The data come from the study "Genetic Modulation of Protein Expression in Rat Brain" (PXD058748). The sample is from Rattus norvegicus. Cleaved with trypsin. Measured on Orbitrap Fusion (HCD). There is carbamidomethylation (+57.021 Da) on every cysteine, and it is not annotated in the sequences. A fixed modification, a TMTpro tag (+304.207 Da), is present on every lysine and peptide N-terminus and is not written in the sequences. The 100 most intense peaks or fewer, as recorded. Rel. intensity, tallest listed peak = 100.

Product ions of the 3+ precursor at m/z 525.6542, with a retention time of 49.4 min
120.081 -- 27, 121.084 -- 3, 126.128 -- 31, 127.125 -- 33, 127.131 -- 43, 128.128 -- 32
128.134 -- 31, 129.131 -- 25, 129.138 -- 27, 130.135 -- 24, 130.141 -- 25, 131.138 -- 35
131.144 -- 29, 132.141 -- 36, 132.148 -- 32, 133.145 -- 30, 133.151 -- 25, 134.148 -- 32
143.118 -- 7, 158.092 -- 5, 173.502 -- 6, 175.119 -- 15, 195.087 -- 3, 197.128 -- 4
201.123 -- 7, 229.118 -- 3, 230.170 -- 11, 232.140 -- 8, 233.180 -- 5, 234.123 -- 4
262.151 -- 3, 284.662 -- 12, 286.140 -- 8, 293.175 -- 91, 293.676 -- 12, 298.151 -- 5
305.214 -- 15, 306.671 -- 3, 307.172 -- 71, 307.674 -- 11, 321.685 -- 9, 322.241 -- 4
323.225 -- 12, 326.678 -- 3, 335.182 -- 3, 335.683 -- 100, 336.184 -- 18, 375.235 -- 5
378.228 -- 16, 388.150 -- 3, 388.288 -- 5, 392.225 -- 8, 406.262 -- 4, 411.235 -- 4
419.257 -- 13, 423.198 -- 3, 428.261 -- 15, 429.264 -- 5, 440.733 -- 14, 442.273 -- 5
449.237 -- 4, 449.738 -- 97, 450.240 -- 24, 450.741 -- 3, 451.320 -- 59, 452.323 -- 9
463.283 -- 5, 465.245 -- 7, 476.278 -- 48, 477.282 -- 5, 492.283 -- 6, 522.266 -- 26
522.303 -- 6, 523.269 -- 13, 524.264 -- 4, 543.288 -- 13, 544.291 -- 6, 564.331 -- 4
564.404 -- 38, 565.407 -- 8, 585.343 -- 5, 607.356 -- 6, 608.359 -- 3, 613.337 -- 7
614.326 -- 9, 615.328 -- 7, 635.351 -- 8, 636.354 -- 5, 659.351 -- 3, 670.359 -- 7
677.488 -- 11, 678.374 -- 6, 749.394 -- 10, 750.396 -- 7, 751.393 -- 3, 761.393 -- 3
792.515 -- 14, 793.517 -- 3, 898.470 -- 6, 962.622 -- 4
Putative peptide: NGHGIDILK, 99%
Calculated monoisotopic mass: 1573.9437 Da
Error: -1.9 ppm
Intensity explained: 70%
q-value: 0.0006
From protein: Tumor necrosis factor receptor superfamily member 21 (Tnfrsf21, D3ZF92)
Location: 412-420
Stretches of unproven order: none
Peaks accounted for: 126.13 [reporter], 127.13 [reporter], 127.13 [reporter], 128.13 [reporter], 128.13 [reporter], 129.13 [reporter], 129.14 [reporter], 130.14 [reporter], 130.14 [reporter], 131.14 [reporter], 131.14 [reporter], 132.14 [reporter], 132.15 [reporter], 133.15 [reporter], 133.15 [reporter], 134.15 [reporter], 195.09 [int GH], 201.12 [int ID-CO], 229.12 [int ID], 286.14 [int GID], 305.21 [tag ion], 307.17 [b3²⁺], 307.67 [b3²⁺ 13C], 326.68 [b4-H2O²⁺], 335.68 [b4²⁺], 336.18 [b4²⁺ 13C], 392.23 [b5²⁺], 419.26 [b1], 423.20 [int HGID], 440.73 [b6-H2O²⁺], 449.74 [b6²⁺], 450.24 [b6²⁺ 13C], 450.74 [b6²⁺ 13C2], 451.32 [y1], 452.32 [y1 13C], 476.28 [b2], 477.28 [b2 13C], 564.40 [y2], 565.41 [y2 13C], 585.34 [a3], 613.34 [b3], 670.36 [b4], 677.49 [y3], 792.52 [y4], 793.52 [y4 13C], 898.47 [b6], 962.62 [y6]